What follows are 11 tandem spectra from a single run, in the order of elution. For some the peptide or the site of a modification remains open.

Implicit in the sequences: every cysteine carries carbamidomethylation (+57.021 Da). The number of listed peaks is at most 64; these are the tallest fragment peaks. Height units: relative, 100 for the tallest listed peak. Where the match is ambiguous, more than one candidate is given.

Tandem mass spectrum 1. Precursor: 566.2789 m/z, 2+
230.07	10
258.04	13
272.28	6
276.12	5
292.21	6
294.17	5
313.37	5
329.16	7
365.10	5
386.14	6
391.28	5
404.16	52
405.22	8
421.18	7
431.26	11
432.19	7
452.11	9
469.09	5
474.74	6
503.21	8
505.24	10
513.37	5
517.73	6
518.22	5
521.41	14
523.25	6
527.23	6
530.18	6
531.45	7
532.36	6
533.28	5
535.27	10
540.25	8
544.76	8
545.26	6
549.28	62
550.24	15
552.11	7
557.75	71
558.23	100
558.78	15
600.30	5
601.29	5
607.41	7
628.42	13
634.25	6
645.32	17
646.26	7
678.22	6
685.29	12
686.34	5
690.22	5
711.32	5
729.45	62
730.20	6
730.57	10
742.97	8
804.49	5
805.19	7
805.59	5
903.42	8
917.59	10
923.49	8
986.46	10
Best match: no peptide assigned
Precursor neutral mass: 1130.543 Da

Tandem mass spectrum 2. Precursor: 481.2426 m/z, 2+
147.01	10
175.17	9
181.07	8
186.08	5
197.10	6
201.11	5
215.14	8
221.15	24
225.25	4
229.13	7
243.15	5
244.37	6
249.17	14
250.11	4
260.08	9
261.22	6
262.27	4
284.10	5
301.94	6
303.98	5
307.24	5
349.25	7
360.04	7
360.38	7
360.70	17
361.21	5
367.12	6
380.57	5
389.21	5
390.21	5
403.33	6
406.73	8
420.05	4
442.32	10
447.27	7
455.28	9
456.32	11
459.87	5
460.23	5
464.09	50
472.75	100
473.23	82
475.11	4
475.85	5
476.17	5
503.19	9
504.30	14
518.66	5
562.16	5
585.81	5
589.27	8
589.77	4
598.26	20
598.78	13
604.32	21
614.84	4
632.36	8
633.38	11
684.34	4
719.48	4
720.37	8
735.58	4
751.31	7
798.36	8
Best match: none found
Precursor neutral mass: 960.471 Da

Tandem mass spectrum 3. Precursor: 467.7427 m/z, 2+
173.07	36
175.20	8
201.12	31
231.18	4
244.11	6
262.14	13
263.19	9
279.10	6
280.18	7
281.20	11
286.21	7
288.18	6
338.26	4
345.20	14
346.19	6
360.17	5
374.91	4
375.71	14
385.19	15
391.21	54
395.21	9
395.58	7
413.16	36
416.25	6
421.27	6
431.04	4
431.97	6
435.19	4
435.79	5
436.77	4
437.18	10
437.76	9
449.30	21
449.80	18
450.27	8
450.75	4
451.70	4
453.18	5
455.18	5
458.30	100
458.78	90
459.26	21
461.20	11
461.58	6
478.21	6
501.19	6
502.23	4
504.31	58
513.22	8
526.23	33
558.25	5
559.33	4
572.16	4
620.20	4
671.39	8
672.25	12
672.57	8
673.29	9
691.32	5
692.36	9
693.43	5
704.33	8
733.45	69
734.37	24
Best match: RSFPANSR - 0.25
Precursor neutral mass: 933.471 Da
Peaks accounted for: 175.20 is y1 +R | 262.14 is y2 +S | 691.32 is y6 | 391.21 is b3 +RSF | 458.30 is p-H2O^2

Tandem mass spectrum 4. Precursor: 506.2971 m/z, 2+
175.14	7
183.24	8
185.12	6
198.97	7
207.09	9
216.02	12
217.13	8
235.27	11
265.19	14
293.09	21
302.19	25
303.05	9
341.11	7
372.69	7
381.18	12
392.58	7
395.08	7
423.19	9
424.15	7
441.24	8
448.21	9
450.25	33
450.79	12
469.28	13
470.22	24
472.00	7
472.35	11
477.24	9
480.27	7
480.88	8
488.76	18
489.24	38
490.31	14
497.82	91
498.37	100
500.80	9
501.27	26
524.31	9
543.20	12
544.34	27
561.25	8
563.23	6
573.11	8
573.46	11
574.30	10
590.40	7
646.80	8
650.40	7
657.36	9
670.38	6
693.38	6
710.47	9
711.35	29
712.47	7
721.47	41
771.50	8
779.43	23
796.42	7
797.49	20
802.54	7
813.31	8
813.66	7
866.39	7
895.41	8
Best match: no reliable match
Precursor neutral mass: 1010.580 Da

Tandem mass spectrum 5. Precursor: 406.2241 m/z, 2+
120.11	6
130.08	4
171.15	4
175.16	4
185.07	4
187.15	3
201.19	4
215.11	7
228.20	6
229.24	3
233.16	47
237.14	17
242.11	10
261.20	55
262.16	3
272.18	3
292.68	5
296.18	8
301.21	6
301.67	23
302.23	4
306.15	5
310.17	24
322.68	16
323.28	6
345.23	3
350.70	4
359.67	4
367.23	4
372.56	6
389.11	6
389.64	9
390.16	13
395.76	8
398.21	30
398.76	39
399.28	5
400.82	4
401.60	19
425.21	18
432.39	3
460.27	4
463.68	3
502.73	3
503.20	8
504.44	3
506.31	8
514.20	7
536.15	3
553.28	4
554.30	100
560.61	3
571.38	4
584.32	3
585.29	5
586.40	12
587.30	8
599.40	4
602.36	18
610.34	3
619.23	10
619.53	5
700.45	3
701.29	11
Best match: no confident match
Precursor neutral mass: 810.434 Da

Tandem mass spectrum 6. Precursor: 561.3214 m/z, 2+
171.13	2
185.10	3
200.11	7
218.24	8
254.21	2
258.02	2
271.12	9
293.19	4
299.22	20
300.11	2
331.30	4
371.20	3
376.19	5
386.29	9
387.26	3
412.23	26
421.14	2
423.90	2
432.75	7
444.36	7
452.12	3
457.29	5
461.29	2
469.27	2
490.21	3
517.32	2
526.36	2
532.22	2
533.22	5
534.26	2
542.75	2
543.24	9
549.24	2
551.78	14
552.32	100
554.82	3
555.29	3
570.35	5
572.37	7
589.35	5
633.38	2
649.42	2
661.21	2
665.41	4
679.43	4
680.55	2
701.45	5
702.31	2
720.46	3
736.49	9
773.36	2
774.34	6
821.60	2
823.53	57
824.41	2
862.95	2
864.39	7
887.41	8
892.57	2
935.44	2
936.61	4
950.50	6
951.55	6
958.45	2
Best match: AGAVPGVLAPGGR - 0.75
Precursor neutral mass: 1120.628 Da
Peaks accounted for: 386.29 is y4 | 457.29 is y5 +A | 570.35 is y6 +L | 823.53 is y9 +PGV | 412.23 is y9^2 | 200.11 is b3 +AGA | 299.22 is b4 +V | 665.41 is b8 | 736.49 is b9 +A | 271.12 is a4 or y3-H2O | 387.26 is y4 M+1 | 824.41 is y9 M+1

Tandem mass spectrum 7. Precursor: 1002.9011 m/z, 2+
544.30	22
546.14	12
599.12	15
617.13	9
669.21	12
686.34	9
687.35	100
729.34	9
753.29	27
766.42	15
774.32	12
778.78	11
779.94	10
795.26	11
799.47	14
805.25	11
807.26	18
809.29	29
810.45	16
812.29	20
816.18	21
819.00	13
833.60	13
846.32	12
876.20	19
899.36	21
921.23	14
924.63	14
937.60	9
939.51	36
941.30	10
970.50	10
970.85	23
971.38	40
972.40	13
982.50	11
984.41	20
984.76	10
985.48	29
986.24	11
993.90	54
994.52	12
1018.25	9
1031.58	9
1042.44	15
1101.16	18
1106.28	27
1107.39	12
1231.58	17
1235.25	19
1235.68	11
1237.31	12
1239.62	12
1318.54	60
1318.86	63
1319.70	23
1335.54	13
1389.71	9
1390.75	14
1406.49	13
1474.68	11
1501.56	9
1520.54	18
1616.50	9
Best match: not identified
Precursor neutral mass: 2003.788 Da

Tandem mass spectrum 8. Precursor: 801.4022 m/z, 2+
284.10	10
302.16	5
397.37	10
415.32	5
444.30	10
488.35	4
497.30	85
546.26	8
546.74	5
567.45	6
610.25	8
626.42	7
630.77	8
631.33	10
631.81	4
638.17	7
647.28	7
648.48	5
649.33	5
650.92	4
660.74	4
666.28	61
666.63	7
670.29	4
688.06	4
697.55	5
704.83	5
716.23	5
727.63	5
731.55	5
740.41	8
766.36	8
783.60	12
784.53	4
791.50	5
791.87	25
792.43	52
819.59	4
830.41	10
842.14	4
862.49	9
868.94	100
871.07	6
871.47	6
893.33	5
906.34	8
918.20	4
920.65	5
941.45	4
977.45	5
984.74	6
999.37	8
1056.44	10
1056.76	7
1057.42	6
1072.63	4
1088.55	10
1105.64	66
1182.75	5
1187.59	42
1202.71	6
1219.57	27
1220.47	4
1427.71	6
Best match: SLTLPLASDGDGQAEK - 0.55
Precursor neutral mass: 1600.790 Da
Peaks accounted for: 647.28 is y6 | 906.34 is y9 +SDG | 977.45 is y10 +A | 1187.59 is y12 +PL | 650.92 is y13^2 +L | 302.16 is b3 +SLT | 415.32 is b4 +L | 783.60 is b8 | 1072.63 is y11-H2O | 284.10 is b3-H2O | 397.37 is b4-H2O | 1427.71 is a15 | 792.43 is p-H2O^2 | 784.53 is b8 M+1

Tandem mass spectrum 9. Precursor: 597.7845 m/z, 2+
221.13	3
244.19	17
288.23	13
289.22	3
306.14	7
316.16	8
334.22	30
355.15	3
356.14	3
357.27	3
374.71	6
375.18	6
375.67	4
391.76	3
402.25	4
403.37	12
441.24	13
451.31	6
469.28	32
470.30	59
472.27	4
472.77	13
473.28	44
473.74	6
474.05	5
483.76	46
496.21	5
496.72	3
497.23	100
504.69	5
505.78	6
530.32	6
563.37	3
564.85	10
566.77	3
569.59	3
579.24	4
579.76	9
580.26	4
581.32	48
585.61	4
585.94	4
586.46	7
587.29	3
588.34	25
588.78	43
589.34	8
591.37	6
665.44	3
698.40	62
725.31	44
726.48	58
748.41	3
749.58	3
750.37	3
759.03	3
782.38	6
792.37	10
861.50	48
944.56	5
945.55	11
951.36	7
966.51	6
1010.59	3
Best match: no reliable match
Precursor neutral mass: 1193.554 Da

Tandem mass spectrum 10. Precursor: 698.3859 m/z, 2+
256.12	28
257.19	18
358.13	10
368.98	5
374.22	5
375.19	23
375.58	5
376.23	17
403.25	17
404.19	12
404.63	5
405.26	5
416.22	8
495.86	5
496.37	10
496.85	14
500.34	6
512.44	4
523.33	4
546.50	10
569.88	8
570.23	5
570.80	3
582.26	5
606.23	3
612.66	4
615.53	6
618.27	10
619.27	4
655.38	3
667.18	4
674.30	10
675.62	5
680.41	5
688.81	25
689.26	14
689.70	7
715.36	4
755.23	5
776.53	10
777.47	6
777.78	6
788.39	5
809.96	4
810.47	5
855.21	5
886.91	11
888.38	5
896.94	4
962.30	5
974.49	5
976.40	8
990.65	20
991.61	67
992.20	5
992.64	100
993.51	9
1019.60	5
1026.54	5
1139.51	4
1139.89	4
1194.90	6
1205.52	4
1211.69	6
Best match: unassigned
Precursor neutral mass: 1394.757 Da

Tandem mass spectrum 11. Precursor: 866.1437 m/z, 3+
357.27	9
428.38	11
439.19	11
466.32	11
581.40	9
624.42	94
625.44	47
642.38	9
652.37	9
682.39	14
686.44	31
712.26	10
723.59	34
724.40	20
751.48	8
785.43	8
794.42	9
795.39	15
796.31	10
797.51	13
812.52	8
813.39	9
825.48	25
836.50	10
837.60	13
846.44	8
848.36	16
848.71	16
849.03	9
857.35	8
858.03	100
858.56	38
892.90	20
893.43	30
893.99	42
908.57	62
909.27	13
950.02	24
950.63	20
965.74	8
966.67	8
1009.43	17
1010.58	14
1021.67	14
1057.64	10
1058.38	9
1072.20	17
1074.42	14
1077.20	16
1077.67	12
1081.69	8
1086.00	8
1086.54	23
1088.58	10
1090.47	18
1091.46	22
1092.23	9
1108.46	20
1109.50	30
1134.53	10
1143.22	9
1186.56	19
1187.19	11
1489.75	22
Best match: no peptide assigned
Precursor neutral mass: 2595.409 Da

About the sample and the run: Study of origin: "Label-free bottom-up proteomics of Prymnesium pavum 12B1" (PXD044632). Sampled organism(s): Prymnesium parvum. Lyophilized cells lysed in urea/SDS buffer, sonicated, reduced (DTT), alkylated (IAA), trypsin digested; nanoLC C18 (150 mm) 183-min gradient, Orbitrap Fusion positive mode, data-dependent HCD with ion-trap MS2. Sample conditions: strain: 12B1; material: lyophilized cell pellet; extract: tryptic peptides (urea/SDS lysate). Enzyme: trypsin. Fragmentation by CID; spectra measured on Orbitrap Fusion. Fragments were measured at unit resolution, so match them within 0.5 m/z.